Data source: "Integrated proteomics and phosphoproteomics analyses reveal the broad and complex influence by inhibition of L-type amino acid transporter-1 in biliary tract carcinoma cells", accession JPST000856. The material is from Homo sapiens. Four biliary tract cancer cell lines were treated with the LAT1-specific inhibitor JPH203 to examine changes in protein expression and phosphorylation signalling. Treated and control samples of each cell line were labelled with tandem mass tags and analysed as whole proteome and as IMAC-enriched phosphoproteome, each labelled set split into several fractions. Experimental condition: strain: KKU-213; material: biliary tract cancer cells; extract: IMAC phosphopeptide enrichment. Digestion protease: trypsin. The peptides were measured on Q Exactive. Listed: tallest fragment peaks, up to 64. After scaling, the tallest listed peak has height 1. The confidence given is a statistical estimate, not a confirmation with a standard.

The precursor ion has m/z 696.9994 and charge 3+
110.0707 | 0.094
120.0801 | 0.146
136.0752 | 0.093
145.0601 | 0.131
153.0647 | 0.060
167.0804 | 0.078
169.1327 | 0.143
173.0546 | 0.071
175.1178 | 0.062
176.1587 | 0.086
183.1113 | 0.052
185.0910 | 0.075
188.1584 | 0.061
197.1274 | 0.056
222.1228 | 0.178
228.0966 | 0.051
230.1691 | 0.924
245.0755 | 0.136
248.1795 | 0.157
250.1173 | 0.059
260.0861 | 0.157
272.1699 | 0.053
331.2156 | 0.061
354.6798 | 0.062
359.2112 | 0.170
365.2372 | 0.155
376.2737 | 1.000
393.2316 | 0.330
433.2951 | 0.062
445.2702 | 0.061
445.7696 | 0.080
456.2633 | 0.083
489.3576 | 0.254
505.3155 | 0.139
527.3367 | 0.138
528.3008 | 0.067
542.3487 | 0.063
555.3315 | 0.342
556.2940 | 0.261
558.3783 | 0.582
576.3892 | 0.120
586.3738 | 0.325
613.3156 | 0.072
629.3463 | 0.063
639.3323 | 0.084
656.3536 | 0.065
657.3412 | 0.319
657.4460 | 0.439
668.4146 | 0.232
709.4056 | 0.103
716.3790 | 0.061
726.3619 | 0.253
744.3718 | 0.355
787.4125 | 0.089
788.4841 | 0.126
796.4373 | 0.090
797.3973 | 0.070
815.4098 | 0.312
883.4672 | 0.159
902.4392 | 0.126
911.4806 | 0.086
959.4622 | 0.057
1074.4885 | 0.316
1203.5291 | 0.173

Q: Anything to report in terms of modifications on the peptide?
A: Yes. Modification(s): a TMT 6/10/11-plex tag on the N-terminus, phosphorylation on S12 and a TMT 6/10/11-plex tag on K14.

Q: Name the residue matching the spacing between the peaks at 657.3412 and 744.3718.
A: Between the peaks lies a gap of 87.0306, matching serine (S), for which the residue mass is 87.0320.

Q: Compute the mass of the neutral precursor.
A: It is 2087.976 Da, since (m/z − 1.00728) × 3 gives that value.

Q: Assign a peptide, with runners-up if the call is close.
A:
1. [TMT6plex]-YYTSASGDEMVS[Phospho]LK[TMT6plex] (0.90)

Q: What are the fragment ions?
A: 376.27 (y1), 230.17 (cleaved tag), 558.38 (y3-H3PO4), 657.45 (y4-H3PO4), 744.37 (b4), 393.23 (b1), 657.34 (b3), 1074.49 (b8), 815.41 (b5), 556.29 (b2), 489.36 (y2), 726.36 (b4-H2O), 1203.53 (b9), 260.09 (SGD internal), 365.24 (a1), 245.08 (DE internal), 145.06 (SG internal), 788.48 (y5-H3PO4), 902.44 (b6), 136.08 (imm(Y)), 787.41 (a5), 639.33 (b3-H2O), 173.05 (GD internal), 797.40 (b5-H2O), 528.30 (a2), 656.35 (y3), 629.35 (a3), 716.38 (a4), 959.46 (b7)

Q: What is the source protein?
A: Heat shock protein HSP 90-alpha (HSP90AA1, P07900), residues 465 to 478.